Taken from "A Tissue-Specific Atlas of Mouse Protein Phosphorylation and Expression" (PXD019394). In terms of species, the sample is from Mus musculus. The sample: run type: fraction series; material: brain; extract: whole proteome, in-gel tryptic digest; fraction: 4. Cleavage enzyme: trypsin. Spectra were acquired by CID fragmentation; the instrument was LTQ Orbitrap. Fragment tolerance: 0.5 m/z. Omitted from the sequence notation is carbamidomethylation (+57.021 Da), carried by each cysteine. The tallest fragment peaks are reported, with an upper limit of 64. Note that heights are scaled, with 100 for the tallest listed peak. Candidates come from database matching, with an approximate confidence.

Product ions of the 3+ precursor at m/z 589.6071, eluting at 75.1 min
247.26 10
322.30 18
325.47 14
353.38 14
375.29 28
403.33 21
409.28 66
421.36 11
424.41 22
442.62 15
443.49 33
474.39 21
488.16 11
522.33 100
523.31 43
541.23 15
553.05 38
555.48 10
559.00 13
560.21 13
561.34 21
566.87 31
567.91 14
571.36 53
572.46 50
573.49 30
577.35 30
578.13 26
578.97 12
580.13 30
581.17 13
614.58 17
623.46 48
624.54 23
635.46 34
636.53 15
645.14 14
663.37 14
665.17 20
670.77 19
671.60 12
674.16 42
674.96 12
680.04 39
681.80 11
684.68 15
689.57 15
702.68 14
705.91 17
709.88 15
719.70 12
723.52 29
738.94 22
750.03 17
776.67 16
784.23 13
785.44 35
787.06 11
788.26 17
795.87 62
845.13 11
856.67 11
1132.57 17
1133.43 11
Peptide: EYQN(+0.98)GDGFGYLLSFR (0.50); or something else (0.50)
Measured neutral mass: 1765.799 Da
Marked peaks: 522.33 -> y4+; 409.28 -> y3+; 623.46 -> b11++; 523.31 -> y4+ isotope; 674.16 -> y12++; 680.04 -> b12++; 635.46 -> y5+; 566.87 -> b10++; 723.52 -> b13++; 322.30 -> y2+; 1132.57 -> b10+; 636.53 -> y5+ isotope; 1133.43 -> b10+ isotope; 421.36 -> b3+